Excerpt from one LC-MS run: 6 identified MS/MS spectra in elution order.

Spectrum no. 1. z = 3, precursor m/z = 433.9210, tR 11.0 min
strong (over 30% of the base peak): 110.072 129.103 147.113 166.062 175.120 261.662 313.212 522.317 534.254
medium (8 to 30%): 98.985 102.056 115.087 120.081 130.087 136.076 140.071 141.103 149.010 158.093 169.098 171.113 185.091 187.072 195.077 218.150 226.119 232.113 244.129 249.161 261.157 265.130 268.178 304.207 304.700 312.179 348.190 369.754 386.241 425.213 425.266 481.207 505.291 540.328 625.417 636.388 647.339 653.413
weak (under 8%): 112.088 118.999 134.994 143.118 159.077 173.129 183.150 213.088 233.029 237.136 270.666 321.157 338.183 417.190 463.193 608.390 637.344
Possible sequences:
  KRPASILGESNK: very strong
Peak labels:
129.103  y1-H2O
522.317  b5-H2O
534.254  y5
261.662  b5-H2O 2+
147.113  y1
625.417  a6
653.413  b6
348.190  y3
647.339  y6
130.087  y1-NH3
540.328  b5
261.157  y2
102.056  E immonium
636.388  b6-NH3
268.178  b2-NH3
244.129  y2-NH3
270.666  b5 2+
112.088  R-NH3 immonium

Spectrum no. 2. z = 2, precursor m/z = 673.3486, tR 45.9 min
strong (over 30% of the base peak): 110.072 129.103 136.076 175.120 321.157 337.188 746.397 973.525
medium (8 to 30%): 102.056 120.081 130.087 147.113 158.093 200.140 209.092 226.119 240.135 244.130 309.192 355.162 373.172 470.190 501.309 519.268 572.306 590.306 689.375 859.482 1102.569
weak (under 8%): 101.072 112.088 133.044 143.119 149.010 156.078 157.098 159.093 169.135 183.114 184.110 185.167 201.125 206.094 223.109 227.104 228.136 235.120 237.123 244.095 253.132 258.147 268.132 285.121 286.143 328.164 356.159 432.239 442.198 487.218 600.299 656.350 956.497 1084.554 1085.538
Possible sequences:
  DKENIGVASWAR: very strong
Peak labels:
129.103  int(GV-CO)
746.397  y7
175.120  y1
973.525  y9
226.119  b2-H2O
1102.569  y10
590.306  y5
373.172  b3
859.482  y8
244.130  b2
355.162  b3-H2O
689.375  y6
572.306  a5
240.135  int(KE-H2O)
158.093  y1-NH3
470.190  b4-NH3
519.268  y4
102.056  E immonium
200.140  int(NI-CO)
487.218  b4
157.098  int(GV)
227.104  b2-NH3
228.136  int(NI)
159.093  W immonium
244.095  int(EN)
600.299  b5
1084.554  y10-H2O
956.497  y9-NH3
1085.538  y10-NH3
258.147  int(KE)
112.088  R-NH3 immonium
432.239  y3

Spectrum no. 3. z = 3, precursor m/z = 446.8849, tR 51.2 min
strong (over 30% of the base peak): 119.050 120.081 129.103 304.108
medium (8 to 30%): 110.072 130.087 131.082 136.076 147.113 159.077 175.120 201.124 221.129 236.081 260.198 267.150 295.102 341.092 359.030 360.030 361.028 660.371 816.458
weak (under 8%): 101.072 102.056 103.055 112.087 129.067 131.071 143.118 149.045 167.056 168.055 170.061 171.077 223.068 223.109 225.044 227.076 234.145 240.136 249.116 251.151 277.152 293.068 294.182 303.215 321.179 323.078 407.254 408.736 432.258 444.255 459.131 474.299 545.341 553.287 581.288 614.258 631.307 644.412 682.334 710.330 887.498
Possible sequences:
  TNSYHFDVDLK: strong
Peak labels:
120.081  F immonium
129.103  y1-H2O
110.072  H immonium
147.113  y1
136.076  Y immonium
130.087  y1-NH3
260.198  y2
474.299  y4
Likely also present: FFSAAGVDIEKR (3+), giving y1 175.120, y2 303.215, y3 432.258, y4 545.341, y5 660.371, y7 816.458, y8 887.498

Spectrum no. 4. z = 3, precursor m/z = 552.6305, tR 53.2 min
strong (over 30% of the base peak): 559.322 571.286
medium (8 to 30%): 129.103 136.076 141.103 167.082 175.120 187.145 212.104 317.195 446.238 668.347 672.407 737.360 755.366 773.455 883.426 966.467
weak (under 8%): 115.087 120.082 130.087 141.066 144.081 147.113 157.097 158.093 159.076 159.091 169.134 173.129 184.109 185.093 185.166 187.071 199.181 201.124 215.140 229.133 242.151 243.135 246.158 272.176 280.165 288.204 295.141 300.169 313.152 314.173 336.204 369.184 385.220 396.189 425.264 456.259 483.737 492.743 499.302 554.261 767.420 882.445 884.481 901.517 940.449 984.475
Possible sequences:
  RVEADPSQTILEAAR: very strong
Peak labels:
571.286  b5
559.322  y5
175.120  y1
446.238  y4
773.455  y7
672.407  y6
317.195  y3
737.360  b7-H2O
755.366  b7
187.145  int(TI-CO)
966.467  b9-H2O
883.426  b8
167.082  int(PS-H2O)
187.071  int(AD)
369.184  b7-H2O 2+
215.140  int(TI)
385.220  b3
159.076  int(AD-CO)
300.169  y3-NH3
456.259  b4
984.475  b9
158.093  y1-NH3
483.737  b9-H2O 2+
243.135  int(LE)
901.517  y8
185.093  int(PS)
884.481  y8-NH3
246.158  y2
229.133  y2-NH3
554.261  b5-NH3
314.173  int(LEA)
295.141  int(PSQ-H2O)
157.097  int(PS-CO)
184.109  b3-H2O 2+
280.165  y5 2+
492.743  b9 2+
313.152  int(PSQ)

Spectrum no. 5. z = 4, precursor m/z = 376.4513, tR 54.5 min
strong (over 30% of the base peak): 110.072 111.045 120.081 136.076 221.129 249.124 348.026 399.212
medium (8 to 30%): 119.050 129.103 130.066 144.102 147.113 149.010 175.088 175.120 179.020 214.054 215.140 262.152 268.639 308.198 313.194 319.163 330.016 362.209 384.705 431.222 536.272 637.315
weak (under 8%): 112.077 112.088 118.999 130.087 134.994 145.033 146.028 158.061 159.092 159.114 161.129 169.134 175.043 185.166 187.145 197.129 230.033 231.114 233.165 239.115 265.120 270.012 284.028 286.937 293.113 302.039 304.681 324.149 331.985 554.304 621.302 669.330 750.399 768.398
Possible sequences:
  TFIVYELTHHSR: very strong
Peak labels:
136.076  Y immonium
249.124  b2
221.129  a2
120.081  F immonium
110.072  H immonium
399.212  y3
268.639  y4 2+
362.209  b3
175.120  y1
262.152  y2
536.272  y4
319.163  y5 2+
637.315  y5
431.222  y7-H2O 2+
215.140  int(LT)
239.115  int(TH)
265.120  int(YE-CO)
293.113  int(YE)
197.129  int(LT-H2O)
750.399  y6
187.145  int(LT-CO)
231.114  b2-H2O
112.088  R-NH3 immonium

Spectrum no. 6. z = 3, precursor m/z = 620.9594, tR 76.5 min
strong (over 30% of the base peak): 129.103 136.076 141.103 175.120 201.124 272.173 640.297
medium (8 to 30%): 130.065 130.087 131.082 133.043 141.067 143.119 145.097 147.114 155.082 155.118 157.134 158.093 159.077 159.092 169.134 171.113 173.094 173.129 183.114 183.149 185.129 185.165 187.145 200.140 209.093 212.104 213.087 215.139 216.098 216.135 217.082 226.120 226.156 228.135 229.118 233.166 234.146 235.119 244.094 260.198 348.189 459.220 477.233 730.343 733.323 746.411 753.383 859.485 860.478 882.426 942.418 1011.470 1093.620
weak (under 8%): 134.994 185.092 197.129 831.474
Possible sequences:
  ATGADAYTVEELYENSK: very strong
Peak labels:
129.103  y1-H2O
136.076  Y immonium
640.297  y5
147.114  y1
130.087  y1-NH3
477.233  y4
348.189  y3
173.094  b2
753.383  y6
234.146  y2
212.104  b3-H2O
244.094  int(GAD)
155.082  b2-H2O
216.135  y2-H2O
882.426  y7
1011.470  y8
145.097  a2
459.220  y4-H2O
733.323  b8-H2O

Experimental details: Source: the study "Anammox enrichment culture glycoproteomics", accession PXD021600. Organisms in this study: Candidatus Kuenenia stuttgartensis and Candidatus Brocadia sapporoensis. Enzyme used for proteolysis: trypsin. Which instrument and fragmentation? Q Exactive and HCD.